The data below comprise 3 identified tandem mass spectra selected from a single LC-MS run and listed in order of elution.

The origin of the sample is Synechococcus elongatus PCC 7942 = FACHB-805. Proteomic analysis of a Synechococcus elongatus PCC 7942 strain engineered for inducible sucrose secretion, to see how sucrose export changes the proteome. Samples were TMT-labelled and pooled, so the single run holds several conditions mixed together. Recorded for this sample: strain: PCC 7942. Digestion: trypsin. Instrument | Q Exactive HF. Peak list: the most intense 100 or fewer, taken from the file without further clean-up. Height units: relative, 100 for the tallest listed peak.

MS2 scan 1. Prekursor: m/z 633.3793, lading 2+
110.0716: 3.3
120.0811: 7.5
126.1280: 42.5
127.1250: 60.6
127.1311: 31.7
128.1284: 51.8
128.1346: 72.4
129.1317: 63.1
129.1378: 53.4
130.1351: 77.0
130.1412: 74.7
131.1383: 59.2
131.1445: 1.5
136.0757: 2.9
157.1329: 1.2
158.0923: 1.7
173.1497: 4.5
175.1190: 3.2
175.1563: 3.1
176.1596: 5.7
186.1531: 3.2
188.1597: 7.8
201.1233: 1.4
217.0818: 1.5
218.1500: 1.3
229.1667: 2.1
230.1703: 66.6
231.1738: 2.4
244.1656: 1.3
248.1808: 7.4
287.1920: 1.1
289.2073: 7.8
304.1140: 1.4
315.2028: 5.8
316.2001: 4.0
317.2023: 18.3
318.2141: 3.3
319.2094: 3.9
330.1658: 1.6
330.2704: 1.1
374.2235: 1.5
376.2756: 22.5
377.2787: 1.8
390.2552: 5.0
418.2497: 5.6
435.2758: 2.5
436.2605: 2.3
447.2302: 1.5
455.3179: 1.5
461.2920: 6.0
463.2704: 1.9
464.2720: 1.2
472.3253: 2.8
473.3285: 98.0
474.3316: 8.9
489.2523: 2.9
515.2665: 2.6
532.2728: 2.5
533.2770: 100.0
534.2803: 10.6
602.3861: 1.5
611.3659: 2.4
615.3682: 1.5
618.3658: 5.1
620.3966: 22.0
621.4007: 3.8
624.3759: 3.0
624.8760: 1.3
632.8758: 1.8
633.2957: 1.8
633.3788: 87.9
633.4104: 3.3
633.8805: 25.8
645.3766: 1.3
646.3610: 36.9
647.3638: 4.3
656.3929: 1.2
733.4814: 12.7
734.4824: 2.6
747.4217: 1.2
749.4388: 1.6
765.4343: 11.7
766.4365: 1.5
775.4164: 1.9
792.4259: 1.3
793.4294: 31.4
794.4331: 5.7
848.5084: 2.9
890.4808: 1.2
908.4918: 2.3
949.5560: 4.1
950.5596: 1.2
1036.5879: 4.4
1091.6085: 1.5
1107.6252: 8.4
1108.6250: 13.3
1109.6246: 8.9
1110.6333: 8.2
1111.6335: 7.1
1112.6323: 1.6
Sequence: (tmt)-STDIFPK(tmt)
Match confidence: 99%
From protein: Photosystem II extrinsic protein V (psbV, Q31LM9)
Peak assignments: 120.0811: imm F; 126.1280: reporter ion; 127.1250: reporter ion; 127.1311: reporter ion; 128.1284: reporter ion; 128.1346: reporter ion; 129.1317: reporter ion; 129.1378: reporter ion; 130.1351: reporter ion; 130.1412: reporter ion; 131.1383: reporter ion; 131.1445: reporter ion; 217.0818: int(TD); 230.1703: cleaved tag; 231.1738: cleaved tag isotope; 289.2073: a1; 317.2023: b1; 330.1658: int(TDI); 376.2756: y1; 377.2787: y1 isotope; 390.2552: a2; 418.2497: b2; 455.3179: y2-H2O; 473.3285: y2; 474.3316: y2 isotope; 515.2665: b3-H2O; 533.2770: b3; 534.2803: b3 isotope; 602.3861: y3-H2O; 618.3658: a4; 620.3966: y3; 621.4007: y3 isotope; 624.3759: parent-H2O++; 624.8760: parent-H2O++ isotope; 633.3788: parent++; 633.8805: parent++ isotope; 646.3610: b4; 647.3638: b4 isotope; 733.4814: y4; 734.4824: y4 isotope; 765.4343: a5; 766.4365: a5 isotope; 775.4164: b5-H2O; 793.4294: b5; 794.4331: b5 isotope; 848.5084: y5; 890.4808: b6; 949.5560: y6; 950.5596: y6 isotope

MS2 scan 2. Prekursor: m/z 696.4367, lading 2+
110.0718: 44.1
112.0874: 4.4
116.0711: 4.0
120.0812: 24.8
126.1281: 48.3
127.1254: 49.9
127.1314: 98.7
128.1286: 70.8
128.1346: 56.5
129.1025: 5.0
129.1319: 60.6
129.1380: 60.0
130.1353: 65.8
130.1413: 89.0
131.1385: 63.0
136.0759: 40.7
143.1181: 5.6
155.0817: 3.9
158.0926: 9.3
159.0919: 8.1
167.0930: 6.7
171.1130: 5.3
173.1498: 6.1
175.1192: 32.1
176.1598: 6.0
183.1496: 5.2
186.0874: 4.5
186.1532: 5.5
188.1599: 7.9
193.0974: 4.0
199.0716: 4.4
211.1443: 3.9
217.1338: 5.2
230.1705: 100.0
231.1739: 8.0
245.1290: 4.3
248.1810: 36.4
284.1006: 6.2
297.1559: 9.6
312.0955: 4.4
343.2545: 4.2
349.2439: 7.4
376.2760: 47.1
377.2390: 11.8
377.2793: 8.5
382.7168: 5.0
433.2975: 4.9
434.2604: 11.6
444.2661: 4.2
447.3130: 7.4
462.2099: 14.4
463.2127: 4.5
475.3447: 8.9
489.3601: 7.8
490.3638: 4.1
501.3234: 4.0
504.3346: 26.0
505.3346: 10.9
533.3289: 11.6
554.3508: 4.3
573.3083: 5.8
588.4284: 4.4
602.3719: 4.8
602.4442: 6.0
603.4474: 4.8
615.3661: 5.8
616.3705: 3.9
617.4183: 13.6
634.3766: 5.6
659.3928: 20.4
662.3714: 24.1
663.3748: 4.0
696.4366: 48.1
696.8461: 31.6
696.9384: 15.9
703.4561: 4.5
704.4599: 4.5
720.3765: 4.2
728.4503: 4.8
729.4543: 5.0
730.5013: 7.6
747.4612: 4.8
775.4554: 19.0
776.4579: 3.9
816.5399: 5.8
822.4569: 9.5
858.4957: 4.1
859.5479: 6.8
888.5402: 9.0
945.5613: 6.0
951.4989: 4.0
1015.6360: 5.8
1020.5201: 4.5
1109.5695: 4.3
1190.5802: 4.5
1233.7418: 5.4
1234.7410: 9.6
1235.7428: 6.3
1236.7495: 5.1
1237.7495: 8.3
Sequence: (tmt)-FGVELIGAK(tmt)
Match confidence: 99%
From protein: Carbamoyl phosphate synthase large chain (carB, Q31QC6)
Peak assignments: 120.0812: imm F; 126.1281: reporter ion; 127.1254: reporter ion; 127.1314: reporter ion; 128.1286: reporter ion; 128.1346: reporter ion; 129.1319: reporter ion; 129.1380: reporter ion; 130.1353: reporter ion; 130.1413: reporter ion; 131.1385: reporter ion; 230.1705: cleaved tag; 231.1739: cleaved tag isotope; 349.2439: a1; 376.2760: y1; 377.2390: b1; 377.2793: y1 isotope; 434.2604: b2; 447.3130: y2; 504.3346: y3; 505.3346: y3 isotope; 533.3289: b3; 617.4183: y4; 634.3766: a4; 662.3714: b4; 663.3748: b4 isotope; 696.4366: parent++; 696.9384: parent++ isotope; 730.5013: y5; 747.4612: a5; 775.4554: b5; 776.4579: b5 isotope; 859.5479: y6; 888.5402: b6; 945.5613: b7; 1015.6360: y8

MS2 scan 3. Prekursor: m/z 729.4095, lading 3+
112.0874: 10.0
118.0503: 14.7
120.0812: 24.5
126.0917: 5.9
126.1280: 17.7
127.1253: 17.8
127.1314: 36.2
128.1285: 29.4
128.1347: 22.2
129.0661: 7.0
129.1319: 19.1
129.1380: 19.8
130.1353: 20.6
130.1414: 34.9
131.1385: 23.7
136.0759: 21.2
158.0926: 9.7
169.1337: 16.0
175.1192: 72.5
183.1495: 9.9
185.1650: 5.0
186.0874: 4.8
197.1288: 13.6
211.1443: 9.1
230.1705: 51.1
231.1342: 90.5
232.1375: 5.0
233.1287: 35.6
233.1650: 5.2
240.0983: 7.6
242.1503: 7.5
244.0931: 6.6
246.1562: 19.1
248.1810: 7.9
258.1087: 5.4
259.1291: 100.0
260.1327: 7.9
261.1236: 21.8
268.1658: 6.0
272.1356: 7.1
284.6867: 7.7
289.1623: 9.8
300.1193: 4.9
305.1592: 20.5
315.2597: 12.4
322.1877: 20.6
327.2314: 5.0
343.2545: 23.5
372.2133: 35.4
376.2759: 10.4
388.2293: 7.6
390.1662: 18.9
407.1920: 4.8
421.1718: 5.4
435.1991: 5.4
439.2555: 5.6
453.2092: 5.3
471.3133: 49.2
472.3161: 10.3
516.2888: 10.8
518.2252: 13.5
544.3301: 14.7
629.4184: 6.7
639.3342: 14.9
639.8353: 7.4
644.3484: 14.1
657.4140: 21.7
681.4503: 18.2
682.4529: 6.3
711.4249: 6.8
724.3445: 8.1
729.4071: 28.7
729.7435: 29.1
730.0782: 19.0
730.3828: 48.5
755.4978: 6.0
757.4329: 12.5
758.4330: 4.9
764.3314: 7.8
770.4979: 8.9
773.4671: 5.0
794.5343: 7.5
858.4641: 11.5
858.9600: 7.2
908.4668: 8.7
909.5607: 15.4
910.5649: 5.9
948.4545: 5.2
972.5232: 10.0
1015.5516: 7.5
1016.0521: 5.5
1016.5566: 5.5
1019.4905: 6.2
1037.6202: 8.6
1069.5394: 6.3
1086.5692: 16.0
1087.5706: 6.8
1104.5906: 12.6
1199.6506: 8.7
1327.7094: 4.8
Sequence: (tmt)-LQPLLDQLAALGDRYDR
Match confidence: 99%
From protein: NADP-dependent oxidoreductase domain-containing protein (Synpcc7942_0026, Q31SB1)
Peak assignments: 112.0874: imm R-NH3; 126.1280: reporter ion; 127.1253: reporter ion; 127.1314: reporter ion; 128.1285: reporter ion; 128.1347: reporter ion; 129.1319: reporter ion; 129.1380: reporter ion; 130.1353: reporter ion; 130.1414: reporter ion; 131.1385: reporter ion; 136.0759: imm Y; 158.0926: y1-NH3; 175.1192: y1; 230.1705: cleaved tag; 242.1503: int(ALG); 272.1356: y2-H2O; 305.1592: y4++; 315.2597: a1; 343.2545: b1; 435.1991: y3-H2O; 439.2555: int(PLLD); 453.2092: y3; 471.3133: b2; 472.3161: b2 isotope; 639.3342: y11++; 639.8353: y11++ isotope; 681.4503: b4; 682.4529: b4 isotope; 724.3445: y5; 729.4071: parent+++; 729.7435: parent+++ isotope; 730.0782: parent+++ 2nd isotope; 764.3314: y6-NH3; 794.5343: b5; 858.4641: y15++; 858.9600: y15++ isotope; 909.5607: b6; 910.5649: b6 isotope; 948.4545: y8-NH3; 1019.4905: y9-NH3; 1037.6202: b7